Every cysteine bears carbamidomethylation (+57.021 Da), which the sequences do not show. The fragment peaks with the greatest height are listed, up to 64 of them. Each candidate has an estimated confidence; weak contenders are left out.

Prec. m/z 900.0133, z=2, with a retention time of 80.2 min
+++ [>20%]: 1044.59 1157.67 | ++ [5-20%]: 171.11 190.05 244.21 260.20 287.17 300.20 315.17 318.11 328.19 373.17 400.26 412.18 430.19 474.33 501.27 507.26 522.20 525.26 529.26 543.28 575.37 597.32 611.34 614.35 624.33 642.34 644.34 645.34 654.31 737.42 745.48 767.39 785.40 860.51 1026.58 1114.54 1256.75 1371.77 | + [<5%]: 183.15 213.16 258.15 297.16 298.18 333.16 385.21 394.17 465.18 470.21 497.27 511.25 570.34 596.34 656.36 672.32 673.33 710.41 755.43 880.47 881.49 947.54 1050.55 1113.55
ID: LGSGLDVLPSN[Deamidated]GITTIIK (high, 99%)
Mods: deamidation on N11
Elemental formula: C80H139N19O27
Calculated mass: 1798.0088 Da
Explained intensity: 61%
Backbone bonds with an ion: 13 of 17
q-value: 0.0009
Species: Entamoeba histolytica
Measured neutral mass: 1798.012 Da
Fragment ions: b2 (171.11), VL internal (213.16), b3 (258.15), y2 (260.20), a4 (287.17), b4-H2O (297.16), LPS internal (298.18), b4 (315.17), LDV internal (328.19), SGLD internal (373.17), GLDV internal (385.21), y4 (474.33), b6-H2O (525.26), b6 (543.28), y11-H2O²⁺ (570.34), y5 (575.37), a7 (614.35), b7-H2O (624.33), b7 (642.34), b8-H2O (737.42), y7 (745.48), b8 (755.43), y8 (860.51), y9 (947.54), y10-H2O (1026.58), y10 (1044.59), y11 (1157.67), y12 (1256.75), y13 (1371.77)

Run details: Source species: Entamoeba histolytica HM-1:IMSS. Sample details: strain: HM-1:IMSS; material: trophozoites; genotype: HA-EhRacM overexpression; treatment: DSP crosslinking; medium: BIS medium; extract: anti-HA co-immunoprecipitation eluate. Digestion: trypsin. MS/MS acquired on Orbitrap Fusion Lumos.